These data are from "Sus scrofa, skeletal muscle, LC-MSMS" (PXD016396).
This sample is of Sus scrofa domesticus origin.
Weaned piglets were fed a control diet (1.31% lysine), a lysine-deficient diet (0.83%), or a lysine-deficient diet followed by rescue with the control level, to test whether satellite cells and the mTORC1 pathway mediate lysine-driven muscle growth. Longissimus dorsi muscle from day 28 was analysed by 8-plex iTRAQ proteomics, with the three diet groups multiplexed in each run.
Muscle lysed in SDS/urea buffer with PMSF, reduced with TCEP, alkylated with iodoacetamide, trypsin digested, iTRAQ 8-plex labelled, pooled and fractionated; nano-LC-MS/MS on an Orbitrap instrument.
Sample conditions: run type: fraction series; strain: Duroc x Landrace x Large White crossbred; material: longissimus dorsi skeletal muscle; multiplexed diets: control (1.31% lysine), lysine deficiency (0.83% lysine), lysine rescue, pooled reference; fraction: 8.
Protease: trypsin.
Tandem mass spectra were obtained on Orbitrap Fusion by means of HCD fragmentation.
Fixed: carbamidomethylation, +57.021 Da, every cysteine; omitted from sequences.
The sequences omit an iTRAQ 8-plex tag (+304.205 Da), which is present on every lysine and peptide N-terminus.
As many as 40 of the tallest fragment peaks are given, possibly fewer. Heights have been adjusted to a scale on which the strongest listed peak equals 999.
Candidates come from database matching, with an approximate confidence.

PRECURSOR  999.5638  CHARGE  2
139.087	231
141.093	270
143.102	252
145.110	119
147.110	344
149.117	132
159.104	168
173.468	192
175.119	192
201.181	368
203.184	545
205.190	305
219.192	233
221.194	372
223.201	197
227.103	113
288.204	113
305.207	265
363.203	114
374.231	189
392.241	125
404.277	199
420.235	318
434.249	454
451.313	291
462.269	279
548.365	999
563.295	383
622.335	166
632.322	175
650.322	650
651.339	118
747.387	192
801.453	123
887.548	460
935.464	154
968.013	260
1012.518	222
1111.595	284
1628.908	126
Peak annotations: 451.313: y1, 548.365: y2, 887.548: y5, 434.249: b1, 563.295: b2, 650.322: b3, 747.387: b4, 1012.518: b7, 1111.595: b8, 632.322: b3-H2O, 622.335: a3, 462.269: int(PPPAV)
Putative IDs:
- EESPPPAVPEIPK (confidence 99%)
Modified residues: only the fixed ones | Formula: C77[13C]14H148N20[15N]2O27 | Error: -8.2 ppm | Cleavages seen: 8 of 12 | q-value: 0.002 | From protein: Titin (A0A480SN35) | Organism: Sus scrofa